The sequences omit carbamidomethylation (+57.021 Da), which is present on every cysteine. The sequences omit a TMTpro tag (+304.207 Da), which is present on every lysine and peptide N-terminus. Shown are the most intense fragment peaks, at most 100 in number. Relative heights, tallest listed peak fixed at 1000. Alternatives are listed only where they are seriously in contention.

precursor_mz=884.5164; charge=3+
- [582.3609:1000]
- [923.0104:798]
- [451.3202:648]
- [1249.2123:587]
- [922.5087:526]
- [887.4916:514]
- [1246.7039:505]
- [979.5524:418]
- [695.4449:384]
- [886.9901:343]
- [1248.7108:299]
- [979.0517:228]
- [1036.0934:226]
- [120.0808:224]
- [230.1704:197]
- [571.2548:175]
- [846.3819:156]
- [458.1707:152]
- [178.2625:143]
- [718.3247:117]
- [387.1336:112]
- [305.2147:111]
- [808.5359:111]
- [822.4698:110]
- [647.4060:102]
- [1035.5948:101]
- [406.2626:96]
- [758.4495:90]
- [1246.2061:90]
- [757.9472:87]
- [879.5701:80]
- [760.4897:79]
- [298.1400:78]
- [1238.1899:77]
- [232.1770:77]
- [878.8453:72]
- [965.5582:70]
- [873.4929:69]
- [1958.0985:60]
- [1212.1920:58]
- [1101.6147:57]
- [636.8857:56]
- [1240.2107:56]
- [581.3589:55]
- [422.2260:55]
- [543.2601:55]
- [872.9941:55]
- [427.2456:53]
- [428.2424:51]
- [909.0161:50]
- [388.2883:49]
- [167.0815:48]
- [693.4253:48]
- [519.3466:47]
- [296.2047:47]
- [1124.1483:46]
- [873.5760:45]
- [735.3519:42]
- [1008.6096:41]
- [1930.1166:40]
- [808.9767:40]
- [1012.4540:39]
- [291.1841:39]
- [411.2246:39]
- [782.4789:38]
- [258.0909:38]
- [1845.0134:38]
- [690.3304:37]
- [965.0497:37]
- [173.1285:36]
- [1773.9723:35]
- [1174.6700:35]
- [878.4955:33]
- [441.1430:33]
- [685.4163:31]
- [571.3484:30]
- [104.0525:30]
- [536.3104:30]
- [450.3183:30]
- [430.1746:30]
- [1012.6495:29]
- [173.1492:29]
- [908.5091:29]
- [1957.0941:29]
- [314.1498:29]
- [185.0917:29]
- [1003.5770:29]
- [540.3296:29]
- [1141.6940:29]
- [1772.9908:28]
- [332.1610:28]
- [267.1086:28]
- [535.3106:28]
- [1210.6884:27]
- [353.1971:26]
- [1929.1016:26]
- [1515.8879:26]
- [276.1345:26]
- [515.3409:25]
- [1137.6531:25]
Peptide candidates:
#1 TLQILRENLEEEAIIMK (confidence 99%)
Modified residues: only the fixed ones
Calculated monoisotopic mass: 2650.5225 Da
Share of listed intensity explained: 58%
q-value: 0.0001
Order not fixed by the main ion series: E7-N8
Marked peaks: y2 at 582.3609, b13²⁺ 13C at 923.0104, y1 at 451.3202, b13²⁺ at 922.5087, b12²⁺ 13C at 887.4916, b14²⁺ 13C at 979.5524, y3 at 695.4449, b12²⁺ at 886.9901, b14²⁺ at 979.0517, b15²⁺ 13C at 1036.0934, tag ion at 305.2147, y4 at 808.5359, b11²⁺ at 822.4698, b3 at 647.4060, b15²⁺ at 1035.5948, b1 at 406.2626, b10²⁺ 13C at 758.4495, b10²⁺ at 757.9472, y5 at 879.5701, b4 at 760.4897, p-NH3³⁺ at 878.8453, b14 13C at 1958.0985, b8²⁺ at 636.8857, b9²⁺ at 693.4253, b2 at 519.3466, b5 at 873.5760, y6 at 1008.6096, a14 13C at 1930.1166, b7-NH3²⁺ at 571.3484, imm. M at 104.0525, b6-NH3 at 1012.6495, b14 at 1957.0941, b7-NH3 at 1141.6940, a14 at 1929.1016, b6²⁺ at 515.3409, y7 at 1137.6531

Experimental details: The origin of the sample is Mus musculus. Recorded for this sample: material: heart. Protease: trypsin. Peptides were fragmented with HCD and the spectra were recorded on Orbitrap Fusion Lumos.